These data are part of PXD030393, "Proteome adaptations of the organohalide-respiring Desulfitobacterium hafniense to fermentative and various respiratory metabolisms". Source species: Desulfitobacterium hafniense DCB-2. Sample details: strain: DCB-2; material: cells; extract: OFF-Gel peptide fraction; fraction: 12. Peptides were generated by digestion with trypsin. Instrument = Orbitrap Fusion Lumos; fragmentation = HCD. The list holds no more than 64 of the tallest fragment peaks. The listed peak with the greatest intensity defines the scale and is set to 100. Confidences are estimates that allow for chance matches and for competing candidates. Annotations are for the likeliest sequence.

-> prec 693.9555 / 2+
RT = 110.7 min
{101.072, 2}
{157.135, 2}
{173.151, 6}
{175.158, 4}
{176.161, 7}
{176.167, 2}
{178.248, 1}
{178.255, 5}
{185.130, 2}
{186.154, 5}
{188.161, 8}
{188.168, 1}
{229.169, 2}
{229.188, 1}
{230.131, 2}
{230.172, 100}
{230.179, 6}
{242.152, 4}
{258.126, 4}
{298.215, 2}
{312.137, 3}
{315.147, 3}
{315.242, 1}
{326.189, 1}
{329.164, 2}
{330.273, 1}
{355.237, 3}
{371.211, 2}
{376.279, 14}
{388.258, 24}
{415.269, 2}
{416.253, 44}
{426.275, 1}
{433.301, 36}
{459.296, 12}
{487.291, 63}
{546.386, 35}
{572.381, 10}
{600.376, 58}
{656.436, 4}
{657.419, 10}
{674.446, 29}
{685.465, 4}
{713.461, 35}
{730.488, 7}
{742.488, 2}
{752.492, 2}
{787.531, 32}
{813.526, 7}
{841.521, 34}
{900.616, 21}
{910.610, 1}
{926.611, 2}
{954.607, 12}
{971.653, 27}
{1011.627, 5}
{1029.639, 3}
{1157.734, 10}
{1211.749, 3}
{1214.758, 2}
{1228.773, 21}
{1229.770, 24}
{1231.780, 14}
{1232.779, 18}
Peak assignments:
y1 +K[+229.1629] 376.279
y2 +G 433.301
y3 +L 546.386
y4 +Q 674.446
y5 +L 787.531
y6 +L 900.616
y7 +A 971.653
b1 +[+229.1629]-W 416.253
b2 +A 487.291
b3 +L 600.376
b4 +L 713.461
b5 +Q 841.521
b6 +L 954.607
b7 +G 1011.627
y4-H2O 656.436
y4-NH3 657.419
a1 388.258
a2 459.296
a3 572.381
a4 685.465
a5 813.526
a6 926.611
AL-CO internal 157.135
AL internal 185.130
LQ internal 242.152
ALL internal 298.215
LLQ internal 355.237
ALLQ internal 426.275
immonium Q 101.072
whole tag 230.172
Best candidate: [+229.1629]-WALLQLGK[+229.1629], probability 99%
Calculated monoisotopic mass: 1385.8801 Da
Mass error: +11.8 ppm
Intensity explained: 78%
Cleavages seen: 7 of 7
Protein: Isoleucine--tRNA ligase (ileS, B8FT35)
Observed mass: 1385.896 Da
Stretches of unproven order: none